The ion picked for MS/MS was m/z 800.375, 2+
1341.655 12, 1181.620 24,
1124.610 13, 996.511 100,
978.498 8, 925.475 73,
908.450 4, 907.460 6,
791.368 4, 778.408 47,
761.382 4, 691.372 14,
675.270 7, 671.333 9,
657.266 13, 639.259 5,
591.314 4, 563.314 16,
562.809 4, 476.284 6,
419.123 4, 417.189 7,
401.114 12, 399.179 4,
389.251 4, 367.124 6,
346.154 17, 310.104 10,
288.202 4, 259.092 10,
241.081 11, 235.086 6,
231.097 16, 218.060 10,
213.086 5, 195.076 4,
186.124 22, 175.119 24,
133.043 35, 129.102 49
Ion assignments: 175.119 [y1+], 288.202 [y2+], 389.251 [y3+], 476.284 [y4+], 563.314 [y5+], 691.372 [y6+], 778.408 [y7+], 925.475 [y8+], 996.511 [y9+], 1124.610 [y10+], 562.809 [y10++], 1181.620 [y11+], 591.314 [y11++], 1341.655 [y12+], 671.333 [y12++], 259.092 [b2+], 419.123 [b3+], 675.270 [b6+], 761.382 [y7-NH3+], 907.460 [y8-H2O+], 908.450 [y8-NH3+], 978.498 [y9-H2O+], 241.081 [b2-H2O+], 401.114 [b3-H2O+], 657.266 [b6-H2O+], 231.097 [a2+], 791.368 [parent-H2O++], 186.124 [int. GK], 218.060 [int. C[+57.0215]G], 346.154 [int. C[+57.0215]GK], 417.189 [int. C[+57.0215]GKA], 133.043 [imm(C(cam))]
Candidate: EEC[+57.0215]GKAFSQSSTLR
Confidence: 99%
Molecular formula: C65H106N20O25S; Intensity explained: 86%; Cleavages seen: 12 of 13; Measured neutral mass: 1598.735 Da; Order not fixed by the main ion series: none

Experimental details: Sample details: run type: standard. The spectra were recorded with HCD fragmentation. Origin: chemical peptide synthesis.